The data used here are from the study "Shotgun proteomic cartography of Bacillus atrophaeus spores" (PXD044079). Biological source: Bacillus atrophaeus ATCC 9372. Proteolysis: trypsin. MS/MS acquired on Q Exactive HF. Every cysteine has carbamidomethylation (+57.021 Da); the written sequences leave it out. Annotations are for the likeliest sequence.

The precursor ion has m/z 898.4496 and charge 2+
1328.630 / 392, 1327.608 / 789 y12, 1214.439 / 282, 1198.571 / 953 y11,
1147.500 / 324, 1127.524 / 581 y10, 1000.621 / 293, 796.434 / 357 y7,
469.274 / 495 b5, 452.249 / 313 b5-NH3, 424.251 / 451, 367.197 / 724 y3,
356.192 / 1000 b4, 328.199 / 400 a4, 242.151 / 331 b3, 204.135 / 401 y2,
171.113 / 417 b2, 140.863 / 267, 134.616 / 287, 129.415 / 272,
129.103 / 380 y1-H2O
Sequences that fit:
#1 LGANIEATDDGMKIYGK (99%)
Calculated mass: 1794.8822 Da | Precursor error: +1.4 ppm | Explained intensity: 74% | Backbone bonds with an ion: 9 of 16 | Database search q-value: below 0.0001 | Protein match: 3-phosphoshikimate 1-carboxyvinyltransferase (aroA, A0ABM5LY41) | Residues: 354-370 | Organism: Bacillus atrophaeus | Observed mass: 1794.885 Da | Order not fixed by the main ion series: L1-G2, T8-D10, G11-I14, G16-K17